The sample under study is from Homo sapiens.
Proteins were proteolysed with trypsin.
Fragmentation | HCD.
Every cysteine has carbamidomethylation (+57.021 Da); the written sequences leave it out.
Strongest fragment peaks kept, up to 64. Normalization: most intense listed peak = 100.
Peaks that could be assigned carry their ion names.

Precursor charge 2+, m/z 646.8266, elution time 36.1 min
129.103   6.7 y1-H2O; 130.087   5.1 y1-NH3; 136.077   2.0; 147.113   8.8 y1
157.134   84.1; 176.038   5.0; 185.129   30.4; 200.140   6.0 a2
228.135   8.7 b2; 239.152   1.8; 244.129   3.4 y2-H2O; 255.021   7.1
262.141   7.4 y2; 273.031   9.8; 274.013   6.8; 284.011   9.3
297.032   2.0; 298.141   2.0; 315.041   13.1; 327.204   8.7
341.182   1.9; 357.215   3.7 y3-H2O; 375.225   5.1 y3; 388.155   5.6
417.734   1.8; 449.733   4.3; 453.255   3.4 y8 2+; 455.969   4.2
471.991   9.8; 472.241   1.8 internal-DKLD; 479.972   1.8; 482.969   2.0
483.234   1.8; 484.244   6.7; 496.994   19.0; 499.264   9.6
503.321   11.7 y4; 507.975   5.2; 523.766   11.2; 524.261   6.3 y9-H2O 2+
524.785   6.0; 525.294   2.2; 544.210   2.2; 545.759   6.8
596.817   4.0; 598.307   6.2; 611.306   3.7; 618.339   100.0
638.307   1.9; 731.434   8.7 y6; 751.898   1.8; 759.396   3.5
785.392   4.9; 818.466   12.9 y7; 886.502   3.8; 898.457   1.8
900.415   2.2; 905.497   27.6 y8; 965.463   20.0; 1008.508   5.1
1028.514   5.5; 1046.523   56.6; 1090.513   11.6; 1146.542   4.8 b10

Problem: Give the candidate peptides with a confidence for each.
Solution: [+43.0058]-AICSSIDKLDK
Confidence: fairly high, 90%